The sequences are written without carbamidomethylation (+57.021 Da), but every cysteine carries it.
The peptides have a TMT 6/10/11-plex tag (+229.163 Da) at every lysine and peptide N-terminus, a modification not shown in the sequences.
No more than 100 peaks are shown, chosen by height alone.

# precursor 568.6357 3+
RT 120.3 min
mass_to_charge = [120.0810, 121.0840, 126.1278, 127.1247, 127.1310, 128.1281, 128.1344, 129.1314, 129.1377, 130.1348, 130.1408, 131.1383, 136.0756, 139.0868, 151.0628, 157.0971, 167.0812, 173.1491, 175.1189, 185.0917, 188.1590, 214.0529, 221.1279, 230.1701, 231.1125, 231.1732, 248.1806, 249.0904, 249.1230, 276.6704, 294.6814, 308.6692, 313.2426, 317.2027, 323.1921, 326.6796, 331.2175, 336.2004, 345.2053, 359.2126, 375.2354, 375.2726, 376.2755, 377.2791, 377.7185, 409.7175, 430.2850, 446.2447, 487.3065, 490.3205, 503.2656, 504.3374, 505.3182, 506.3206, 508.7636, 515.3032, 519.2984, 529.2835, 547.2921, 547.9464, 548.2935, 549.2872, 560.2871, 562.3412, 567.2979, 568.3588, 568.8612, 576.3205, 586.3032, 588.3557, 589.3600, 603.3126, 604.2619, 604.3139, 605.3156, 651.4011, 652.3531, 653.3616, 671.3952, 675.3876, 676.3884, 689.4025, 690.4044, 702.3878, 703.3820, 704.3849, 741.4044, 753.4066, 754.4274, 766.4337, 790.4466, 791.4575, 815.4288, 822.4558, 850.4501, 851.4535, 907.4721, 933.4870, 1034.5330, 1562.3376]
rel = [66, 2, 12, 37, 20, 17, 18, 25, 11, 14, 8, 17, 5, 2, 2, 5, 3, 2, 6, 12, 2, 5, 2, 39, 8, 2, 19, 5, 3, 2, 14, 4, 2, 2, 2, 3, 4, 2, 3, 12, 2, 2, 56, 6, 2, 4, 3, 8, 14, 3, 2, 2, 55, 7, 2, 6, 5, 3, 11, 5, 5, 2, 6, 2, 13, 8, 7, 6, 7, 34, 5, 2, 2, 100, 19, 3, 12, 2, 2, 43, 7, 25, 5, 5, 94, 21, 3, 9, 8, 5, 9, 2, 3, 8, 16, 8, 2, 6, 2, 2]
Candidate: ESTGVFTTM[+15.9949]EK (0.99)
Mods: oxidation on M9; Chemical formula: C68[13C]8H124N14[15N]2O25S; Explained intensity: 84%; Measured neutral mass: 1702.885 Da; Order taken from the database: none
Explained peaks: 120.0810 is immonium F | 121.0840 is immonium F 13C | 126.1278 is reporter ion | 127.1247 is reporter ion | 127.1310 is reporter ion | 128.1281 is reporter ion | 128.1344 is reporter ion | 129.1314 is reporter ion | 129.1377 is reporter ion | 130.1348 is reporter ion | 130.1408 is reporter ion | 131.1383 is reporter ion | 157.0971 is int. GV | 221.1279 is int. FT-CO | 230.1701 is cleaved tag | 231.1125 is int. FT-H2O | 231.1732 is cleaved tag 13C | 249.0904 is int. TM[+15.9949] | 249.1230 is int. FT | 294.6814 is y3-CH4SO(2+) | 326.6796 is y3(2+) | 331.2175 is a1 | 359.2126 is b1 | 376.2755 is y1 | 377.2791 is y1 13C | 446.2447 is b2 | 487.3065 is y2-H2O | 505.3182 is y2 | 506.3206 is y2 13C | 519.2984 is a3 | 529.2835 is b3-H2O | 547.2921 is b3 | 548.2935 is b3 13C | 576.3205 is a4 | 586.3032 is b4-H2O | 588.3557 is y3-CH4SO | 589.3600 is y3-CH4SO 13C | 604.3139 is b4 | 605.3156 is b4 13C | 652.3531 is y3 | 653.3616 is y3 13C | 675.3876 is a5 | 676.3884 is a5 13C | 689.4025 is y4-CH4SO | 690.4044 is y4-CH4SO 13C | 703.3820 is b5 | 704.3849 is b5 13C | 753.4066 is y4 | 790.4466 is y5-CH4SO | 822.4558 is a6 | 850.4501 is b6 | 851.4535 is b6 13C | 933.4870 is b7-H2O | 1034.5330 is b8-H2O

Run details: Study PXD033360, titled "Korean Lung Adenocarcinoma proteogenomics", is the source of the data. The sample originates from Homo sapiens. Experimental condition: material: lung tissue; clinical group: never-smoker lung adenocarcinoma without EGFR or ALK alteration; extract: tryptic peptides, high-pH reversed-phase fraction, global proteome; fraction: 8. Digestion: trypsin. The spectra come from Q Exactive, and fragmentation was by HCD.